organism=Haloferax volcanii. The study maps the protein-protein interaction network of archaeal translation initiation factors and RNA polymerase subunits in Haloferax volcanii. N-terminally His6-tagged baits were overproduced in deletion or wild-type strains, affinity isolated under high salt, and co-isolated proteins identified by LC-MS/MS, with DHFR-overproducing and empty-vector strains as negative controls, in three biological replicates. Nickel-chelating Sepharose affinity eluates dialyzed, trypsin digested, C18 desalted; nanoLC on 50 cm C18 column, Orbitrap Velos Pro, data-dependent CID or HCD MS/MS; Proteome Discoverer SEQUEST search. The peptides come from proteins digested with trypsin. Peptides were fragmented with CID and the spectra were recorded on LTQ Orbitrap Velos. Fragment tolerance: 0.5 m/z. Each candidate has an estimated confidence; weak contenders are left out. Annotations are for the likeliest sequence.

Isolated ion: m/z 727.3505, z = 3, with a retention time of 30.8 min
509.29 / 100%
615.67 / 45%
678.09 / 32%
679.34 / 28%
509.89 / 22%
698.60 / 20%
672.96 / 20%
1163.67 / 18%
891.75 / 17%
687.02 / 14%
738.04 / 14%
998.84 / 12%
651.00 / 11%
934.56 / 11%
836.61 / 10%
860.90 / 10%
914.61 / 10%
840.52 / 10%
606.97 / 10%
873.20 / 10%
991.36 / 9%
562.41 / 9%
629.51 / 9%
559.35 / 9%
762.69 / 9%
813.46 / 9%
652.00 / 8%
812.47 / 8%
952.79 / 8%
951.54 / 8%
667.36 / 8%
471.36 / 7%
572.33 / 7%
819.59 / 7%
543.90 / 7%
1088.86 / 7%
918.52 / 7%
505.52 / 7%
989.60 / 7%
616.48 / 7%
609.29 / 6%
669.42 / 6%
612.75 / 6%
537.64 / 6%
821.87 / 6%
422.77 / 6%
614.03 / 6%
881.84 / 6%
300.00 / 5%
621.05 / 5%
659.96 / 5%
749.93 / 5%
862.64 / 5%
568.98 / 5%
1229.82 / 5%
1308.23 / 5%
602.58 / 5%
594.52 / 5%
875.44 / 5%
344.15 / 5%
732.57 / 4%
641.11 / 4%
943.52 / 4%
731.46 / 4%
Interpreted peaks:
mz,ion
562.41,y5
762.69,y7 +EA
918.52,y8 +R
1229.82,y11 +PDV
615.67,y11^2
672.96,y12^2 +D
594.52,b6
836.61,b8 +IE
951.54,b9 +D
1163.67,b11 +PD
819.59,b8-NH3
934.56,b9-NH3
509.29,y9^2 or a5
Best hit: NAVDHGIEDPDVREAN[Deamidated]GKSR [moderate]